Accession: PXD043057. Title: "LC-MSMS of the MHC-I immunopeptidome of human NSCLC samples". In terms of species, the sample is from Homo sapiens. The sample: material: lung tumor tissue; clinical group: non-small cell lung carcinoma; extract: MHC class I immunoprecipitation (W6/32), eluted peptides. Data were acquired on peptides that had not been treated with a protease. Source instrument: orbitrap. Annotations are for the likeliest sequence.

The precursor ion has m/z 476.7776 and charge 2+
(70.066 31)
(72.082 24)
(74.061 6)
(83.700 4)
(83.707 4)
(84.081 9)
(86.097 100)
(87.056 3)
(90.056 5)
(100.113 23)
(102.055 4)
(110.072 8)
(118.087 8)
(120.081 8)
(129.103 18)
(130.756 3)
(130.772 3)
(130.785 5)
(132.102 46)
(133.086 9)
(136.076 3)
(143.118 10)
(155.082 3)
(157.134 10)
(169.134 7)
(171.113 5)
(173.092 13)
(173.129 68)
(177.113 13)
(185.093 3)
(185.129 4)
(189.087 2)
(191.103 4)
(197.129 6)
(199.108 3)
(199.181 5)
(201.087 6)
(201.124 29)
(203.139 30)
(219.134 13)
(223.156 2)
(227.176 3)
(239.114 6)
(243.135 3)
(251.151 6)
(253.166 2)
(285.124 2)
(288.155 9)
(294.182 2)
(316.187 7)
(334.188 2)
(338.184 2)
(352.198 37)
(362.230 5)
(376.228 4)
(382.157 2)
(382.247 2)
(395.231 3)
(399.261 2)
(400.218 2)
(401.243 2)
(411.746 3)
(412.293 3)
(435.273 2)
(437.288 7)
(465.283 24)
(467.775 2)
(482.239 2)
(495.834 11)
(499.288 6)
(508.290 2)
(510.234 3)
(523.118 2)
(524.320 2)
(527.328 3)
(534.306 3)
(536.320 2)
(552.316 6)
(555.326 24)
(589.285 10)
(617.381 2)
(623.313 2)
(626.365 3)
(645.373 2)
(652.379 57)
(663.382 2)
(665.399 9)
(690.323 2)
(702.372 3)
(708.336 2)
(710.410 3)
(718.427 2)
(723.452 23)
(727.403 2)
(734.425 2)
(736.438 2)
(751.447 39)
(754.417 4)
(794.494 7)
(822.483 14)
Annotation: {"90.056": "y1", "191.103": "y2", "288.155": "y3", "401.243": "y4", "201.124": "b2", "552.316": "b5", "665.399": "b6", "173.092": "y2-H2O", "734.425": "y7-H2O", "534.306": "b5-H2O", "173.129": "a2", "524.320": "a5", "467.775": "parent-H2O²⁺", "334.188": "int LTH-H2O", "352.198": "int LTH", "465.283": "int LLTH", "70.066": "imm. P", "74.061": "imm. T", "86.097": "imm. L/I", "110.072": "imm. H"}
Putative peptide: SLLTHIPTA - 0.98
Calculated monoisotopic mass: 951.5389 Da | Error: +1.8 ppm | Explained intensity: 38% | Backbone bonds with an ion: 5 of 8 | Protein: Puratrophin-1 (PLEKHG4, Q58EX7) | Position in protein: 305-313 | Taxon: Homo sapiens | Residues whose order the peaks leave open: S1-L2, L3-H5